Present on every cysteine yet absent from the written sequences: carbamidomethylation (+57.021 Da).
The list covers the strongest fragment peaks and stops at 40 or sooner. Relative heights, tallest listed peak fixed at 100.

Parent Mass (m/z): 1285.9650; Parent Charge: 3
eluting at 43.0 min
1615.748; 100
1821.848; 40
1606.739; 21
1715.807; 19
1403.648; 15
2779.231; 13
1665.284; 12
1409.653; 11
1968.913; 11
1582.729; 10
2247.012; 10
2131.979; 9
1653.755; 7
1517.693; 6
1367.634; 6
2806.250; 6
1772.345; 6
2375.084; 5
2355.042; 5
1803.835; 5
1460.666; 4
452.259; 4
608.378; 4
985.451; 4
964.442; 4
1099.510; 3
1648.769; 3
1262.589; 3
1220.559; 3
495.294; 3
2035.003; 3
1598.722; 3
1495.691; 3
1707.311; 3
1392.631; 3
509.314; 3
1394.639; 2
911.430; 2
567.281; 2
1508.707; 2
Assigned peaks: 509.314 [b5-H2O], 567.281 [y5], 608.378 [b6-H2O], 911.430 [y16++], 964.442 [y8], 1220.559 [y10], 1367.634 [y11], 1394.639 [y24-H2O++], 1403.648 [y24++], 1460.666 [y25++], 1495.691 [y12], 1517.693 [y26++], 1582.729 [y13], 1606.739 [y28-H2O++], 1615.748 [y28++], 1653.755 [y14], 1665.284 [y29++], 1707.311 [y30-NH3++], 1715.807 [y30++], 1772.345 [y31++], 1803.835 [y16-H2O], 1821.848 [y16], 1968.913 [y17], 2131.979 [y18], 2247.012 [y19], 2375.084 [y20], 2806.250 [y24]
Hits:
  LAQITVPVNNPGNYKDYFPAASQFQQSYFN[Deamidated]GFTK (confidence 98%)
PTMs: deamidation on N30
Precursor error: +3.9 ppm
Share of listed intensity explained: 84%
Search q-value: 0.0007
Neutral mass: 3854.873 Da
Stretches of unproven order: L1-Q3, P7-V8, P11-Y14, P19-A20, S27-F29, N30-K34

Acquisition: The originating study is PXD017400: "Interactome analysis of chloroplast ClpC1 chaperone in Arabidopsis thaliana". Species sampled: Arabidopsis thaliana. Experimental condition: material: rosette leaf, StrepTactin affinity eluate. The protease used was trypsin. The spectra were recorded on Q Exactive.